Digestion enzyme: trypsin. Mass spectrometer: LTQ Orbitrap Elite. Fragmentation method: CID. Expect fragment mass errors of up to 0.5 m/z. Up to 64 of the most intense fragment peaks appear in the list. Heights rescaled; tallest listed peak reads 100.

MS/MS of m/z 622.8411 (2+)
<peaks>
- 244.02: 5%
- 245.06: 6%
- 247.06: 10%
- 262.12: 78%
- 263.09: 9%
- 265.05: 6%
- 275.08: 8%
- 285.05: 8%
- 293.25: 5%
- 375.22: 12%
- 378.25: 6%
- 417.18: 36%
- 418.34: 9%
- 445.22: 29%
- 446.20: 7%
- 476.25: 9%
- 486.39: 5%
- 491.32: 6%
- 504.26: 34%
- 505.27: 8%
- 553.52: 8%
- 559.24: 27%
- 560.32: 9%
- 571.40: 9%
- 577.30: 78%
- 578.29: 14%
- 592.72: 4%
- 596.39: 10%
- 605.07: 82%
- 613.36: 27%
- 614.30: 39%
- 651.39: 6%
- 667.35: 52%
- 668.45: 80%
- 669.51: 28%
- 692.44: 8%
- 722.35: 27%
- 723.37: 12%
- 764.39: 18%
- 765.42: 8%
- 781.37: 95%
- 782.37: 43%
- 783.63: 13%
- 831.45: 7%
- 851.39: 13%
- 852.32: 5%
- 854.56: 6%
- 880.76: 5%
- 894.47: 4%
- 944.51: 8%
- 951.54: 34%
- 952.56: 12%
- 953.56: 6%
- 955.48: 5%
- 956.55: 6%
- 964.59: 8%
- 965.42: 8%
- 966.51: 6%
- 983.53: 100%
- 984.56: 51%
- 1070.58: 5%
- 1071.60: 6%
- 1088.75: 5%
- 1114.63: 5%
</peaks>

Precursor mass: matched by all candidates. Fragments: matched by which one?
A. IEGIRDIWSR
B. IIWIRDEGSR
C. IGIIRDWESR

Answer: C

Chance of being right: 0.99
Fragment matches: {"y2-H2O": 244.02, "y2-NH3": 245.06, "y2": 262.12, "b5": 553.52, "y4-H2O": 559.24, "y4-H2O M+1": 560.32, "y4": 577.30, "y4 M+1": 578.29, "parent-H2O^2": 614.30, "b6-NH3": 651.39, "b6": 668.45, "b6 M+1": 669.51, "y5": 692.44, "y6-NH3": 831.45, "b7": 854.56, "y7-NH3": 944.51, "a8": 955.48, "b8": 983.53, "b8 M+1": 984.56, "b9": 1070.58, "y9-NH3": 1114.63}